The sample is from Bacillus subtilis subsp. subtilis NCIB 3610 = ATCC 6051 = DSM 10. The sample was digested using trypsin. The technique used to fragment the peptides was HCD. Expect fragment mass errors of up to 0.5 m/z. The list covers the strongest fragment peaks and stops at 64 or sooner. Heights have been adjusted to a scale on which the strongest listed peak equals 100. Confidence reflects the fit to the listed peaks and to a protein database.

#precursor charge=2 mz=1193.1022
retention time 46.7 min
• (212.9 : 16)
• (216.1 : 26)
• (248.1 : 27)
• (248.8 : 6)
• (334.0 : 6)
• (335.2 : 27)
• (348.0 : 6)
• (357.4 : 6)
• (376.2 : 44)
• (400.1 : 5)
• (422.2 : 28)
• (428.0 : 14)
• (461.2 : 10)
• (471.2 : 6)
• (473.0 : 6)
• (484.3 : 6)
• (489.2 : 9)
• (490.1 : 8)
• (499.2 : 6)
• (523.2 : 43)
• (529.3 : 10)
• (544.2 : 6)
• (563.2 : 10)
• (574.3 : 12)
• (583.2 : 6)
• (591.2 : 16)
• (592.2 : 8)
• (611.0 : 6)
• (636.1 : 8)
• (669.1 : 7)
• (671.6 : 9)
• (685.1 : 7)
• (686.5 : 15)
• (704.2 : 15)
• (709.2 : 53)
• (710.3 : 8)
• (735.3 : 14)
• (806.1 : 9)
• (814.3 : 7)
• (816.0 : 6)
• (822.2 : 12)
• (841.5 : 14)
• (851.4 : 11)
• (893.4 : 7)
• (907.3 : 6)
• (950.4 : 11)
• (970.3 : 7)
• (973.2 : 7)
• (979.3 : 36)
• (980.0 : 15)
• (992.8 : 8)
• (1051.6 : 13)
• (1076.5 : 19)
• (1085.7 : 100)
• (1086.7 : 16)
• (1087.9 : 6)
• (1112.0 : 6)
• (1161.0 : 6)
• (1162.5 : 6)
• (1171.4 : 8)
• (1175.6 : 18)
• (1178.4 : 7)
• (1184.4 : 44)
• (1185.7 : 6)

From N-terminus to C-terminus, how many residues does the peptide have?
Residue count: 22.

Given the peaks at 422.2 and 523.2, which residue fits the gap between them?
The gap is 101.0, which matches threonine (T), residue mass 101.0.

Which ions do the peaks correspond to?
248.1 y2, 335.2 y3, 422.2 y4, 523.2 y5, 709.2 y7, 893.4 y9, 1051.6 y11, 841.5 y16++, 979.3 y18++, 1085.7 y20++, 216.1 b2, 591.2 b5, 704.2 b6, 851.4 b7, 950.4 b8, 1076.5 y20-H2O++, 574.3 b5-NH3, 400.1 a4, 563.2 a5, 1184.4 p-H2O++, 592.2 b5 iso1, 710.3 y7 iso1

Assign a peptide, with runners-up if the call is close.
TNPDYLFVIDRGTAIGETSSTK, probability 0.99